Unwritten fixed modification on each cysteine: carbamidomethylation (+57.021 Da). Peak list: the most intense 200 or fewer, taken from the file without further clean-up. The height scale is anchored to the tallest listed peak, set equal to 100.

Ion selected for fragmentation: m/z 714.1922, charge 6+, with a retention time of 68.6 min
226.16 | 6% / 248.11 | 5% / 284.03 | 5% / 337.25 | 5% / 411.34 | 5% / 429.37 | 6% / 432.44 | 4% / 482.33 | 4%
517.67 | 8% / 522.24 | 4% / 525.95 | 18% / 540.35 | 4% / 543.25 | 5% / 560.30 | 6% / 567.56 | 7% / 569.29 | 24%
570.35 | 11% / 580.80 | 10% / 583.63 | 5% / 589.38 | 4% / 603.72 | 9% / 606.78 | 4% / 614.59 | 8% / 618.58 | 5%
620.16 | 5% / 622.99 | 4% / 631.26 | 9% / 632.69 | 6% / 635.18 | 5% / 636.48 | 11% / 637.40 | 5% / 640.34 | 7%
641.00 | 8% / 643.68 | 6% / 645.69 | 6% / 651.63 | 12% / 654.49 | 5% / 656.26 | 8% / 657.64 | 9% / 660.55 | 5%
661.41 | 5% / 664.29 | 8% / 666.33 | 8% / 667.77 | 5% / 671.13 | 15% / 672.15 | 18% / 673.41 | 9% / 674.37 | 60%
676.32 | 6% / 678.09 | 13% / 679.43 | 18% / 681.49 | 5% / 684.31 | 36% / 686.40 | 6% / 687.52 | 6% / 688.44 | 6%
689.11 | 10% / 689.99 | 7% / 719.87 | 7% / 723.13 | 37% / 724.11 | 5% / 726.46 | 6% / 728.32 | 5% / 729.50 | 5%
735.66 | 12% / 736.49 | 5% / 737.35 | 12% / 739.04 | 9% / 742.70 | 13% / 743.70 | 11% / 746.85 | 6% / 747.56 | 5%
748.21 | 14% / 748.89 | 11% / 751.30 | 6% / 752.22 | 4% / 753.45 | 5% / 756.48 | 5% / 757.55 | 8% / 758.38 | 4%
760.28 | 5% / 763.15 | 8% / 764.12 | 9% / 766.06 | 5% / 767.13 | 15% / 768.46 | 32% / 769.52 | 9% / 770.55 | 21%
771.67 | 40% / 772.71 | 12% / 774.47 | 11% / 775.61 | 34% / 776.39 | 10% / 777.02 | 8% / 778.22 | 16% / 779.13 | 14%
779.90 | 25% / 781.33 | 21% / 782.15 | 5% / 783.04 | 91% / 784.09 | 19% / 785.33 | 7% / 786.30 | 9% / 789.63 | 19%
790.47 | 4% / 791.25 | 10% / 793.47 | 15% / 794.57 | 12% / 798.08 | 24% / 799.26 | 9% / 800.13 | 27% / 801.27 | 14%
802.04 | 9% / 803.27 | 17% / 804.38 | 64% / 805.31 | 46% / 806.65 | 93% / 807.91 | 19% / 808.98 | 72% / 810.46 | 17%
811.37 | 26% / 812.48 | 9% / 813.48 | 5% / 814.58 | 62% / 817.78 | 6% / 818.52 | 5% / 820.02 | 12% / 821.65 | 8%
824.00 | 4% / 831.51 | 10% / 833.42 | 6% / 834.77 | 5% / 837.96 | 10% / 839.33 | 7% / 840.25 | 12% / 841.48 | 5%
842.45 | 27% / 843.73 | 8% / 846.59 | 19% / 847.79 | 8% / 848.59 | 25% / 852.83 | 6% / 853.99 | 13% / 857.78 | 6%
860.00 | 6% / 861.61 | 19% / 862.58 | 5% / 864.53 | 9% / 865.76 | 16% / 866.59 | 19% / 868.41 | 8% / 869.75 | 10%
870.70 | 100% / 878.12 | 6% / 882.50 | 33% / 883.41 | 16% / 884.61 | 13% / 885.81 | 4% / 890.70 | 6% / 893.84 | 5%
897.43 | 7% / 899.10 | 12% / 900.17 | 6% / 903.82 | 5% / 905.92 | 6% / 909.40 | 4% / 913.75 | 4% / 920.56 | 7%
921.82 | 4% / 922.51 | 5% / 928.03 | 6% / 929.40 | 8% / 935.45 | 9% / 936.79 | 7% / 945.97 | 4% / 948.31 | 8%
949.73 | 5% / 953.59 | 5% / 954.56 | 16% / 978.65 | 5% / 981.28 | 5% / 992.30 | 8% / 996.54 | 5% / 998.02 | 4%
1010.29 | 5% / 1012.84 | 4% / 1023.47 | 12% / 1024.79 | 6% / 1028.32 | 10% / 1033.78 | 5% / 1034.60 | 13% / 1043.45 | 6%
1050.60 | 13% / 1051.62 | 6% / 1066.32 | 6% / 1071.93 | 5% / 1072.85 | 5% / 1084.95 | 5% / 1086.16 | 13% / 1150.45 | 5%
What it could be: {"DQKGNEMPQGKEGEICVRGINVTKGYLNNPAANKSSFTK": "90%"}
PTMs: only the fixed ones | Molecular formula: C181H295N55O61S2 | Explained intensity: 17% | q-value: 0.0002 | Protein: Oxalate--CoA ligase (pcs60, O74976) | Location: 342-380 | Observed mass: 4279.110 Da | Order not fixed by the main ion series: D1-M7, P8-G19, I20-T23, G25-N29, N33-K34, S36-F37, T38-K39
Assigned peaks:
y2+: 248.11
y4+: 482.33
y5+: 569.29
y7+: 811.37
y8+: 882.50
y9+: 953.59
y10+: 1050.60
y15++: 806.65
y16++: 870.70
y20+++: 723.13
b7+: 803.27
b6+ or b12++: 672.15
y5+ 13C: 570.35
y7+ 13C: 812.48
y8+ 13C: 883.41
y10+ 13C: 1051.62

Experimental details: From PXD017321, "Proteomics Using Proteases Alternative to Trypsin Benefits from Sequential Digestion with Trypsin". Sample from Schizosaccharomyces pombe OY26. Conditions of this sample: strain: oy26; material: whole cell lysate; extract: in-gel digest with AspN. Digestion enzyme: Asp-N. Fragmentation: CID; instrument: LTQ Orbitrap Elite. Low-resolution MS/MS; allow 0.5 m/z on fragment masses.